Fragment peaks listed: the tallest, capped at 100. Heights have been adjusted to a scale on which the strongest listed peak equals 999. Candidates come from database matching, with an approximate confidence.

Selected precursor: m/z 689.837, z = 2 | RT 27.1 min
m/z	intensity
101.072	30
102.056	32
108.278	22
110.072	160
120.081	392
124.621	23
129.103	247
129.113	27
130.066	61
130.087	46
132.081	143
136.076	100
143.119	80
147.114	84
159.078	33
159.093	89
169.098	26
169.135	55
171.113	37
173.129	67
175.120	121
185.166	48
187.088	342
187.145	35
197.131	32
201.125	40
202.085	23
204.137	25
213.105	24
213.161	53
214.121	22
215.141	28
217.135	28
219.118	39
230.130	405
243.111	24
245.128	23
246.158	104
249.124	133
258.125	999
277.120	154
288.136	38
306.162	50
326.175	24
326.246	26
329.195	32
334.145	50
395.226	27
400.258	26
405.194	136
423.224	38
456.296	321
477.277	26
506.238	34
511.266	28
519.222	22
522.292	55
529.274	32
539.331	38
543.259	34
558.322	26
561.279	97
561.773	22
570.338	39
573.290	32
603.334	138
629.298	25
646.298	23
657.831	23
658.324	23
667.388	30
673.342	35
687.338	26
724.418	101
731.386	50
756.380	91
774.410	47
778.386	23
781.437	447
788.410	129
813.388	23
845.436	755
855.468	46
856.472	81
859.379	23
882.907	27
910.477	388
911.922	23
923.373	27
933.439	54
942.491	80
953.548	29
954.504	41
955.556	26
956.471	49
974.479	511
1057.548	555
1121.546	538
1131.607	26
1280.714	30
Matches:
1. AWFEGGQM[Oxidation]PIAR (near certain)
Chemical formula: C62H91N17O17S; Calculated monoisotopic mass: 1377.6500 Da; Explained intensity: 67%; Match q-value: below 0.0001; Neutral mass: 1377.659 Da
Marked peaks: 258.125 = b2, 845.436 = y8, 1057.548 = y10-CH4SO, 1121.546 = y10, 974.479 = y9, 781.437 = y8-CH4SO, 230.130 = a2, 120.081 = Imm-F, 910.477 = y9-CH4SO, 456.296 = y4, 277.120 = int. FE, 603.334 = y5, 405.194 = b3, 249.124 = int. FE-CO, 788.410 = y7, 175.120 = y1, 246.158 = y2, 724.418 = y7-CH4SO, 561.279 = y10²⁺, 159.093 = Imm-W, 731.386 = y6, 956.471 = y9-H2O, 539.331 = y5-CH4SO, 423.224 = y8²⁺, 102.056 = Imm-E, 101.072 = Imm-Q, 923.373 = b8, 129.113 = Imm-R, 243.111 = int. GGQ, 859.379 = b8-CH4SO

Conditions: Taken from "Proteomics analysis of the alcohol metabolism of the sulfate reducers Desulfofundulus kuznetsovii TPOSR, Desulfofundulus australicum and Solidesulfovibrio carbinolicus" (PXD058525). Sample details: material: cells; genotype: wild type; treatment: electron donor: methanol; dose: 20 mM; medium: sulfate basal medium with cobalt and vitamin B12; time: mid-exponential phase. Digestion protease: trypsin. Recorded with HCD fragmentation (instrument: Orbitrap Exploris 480).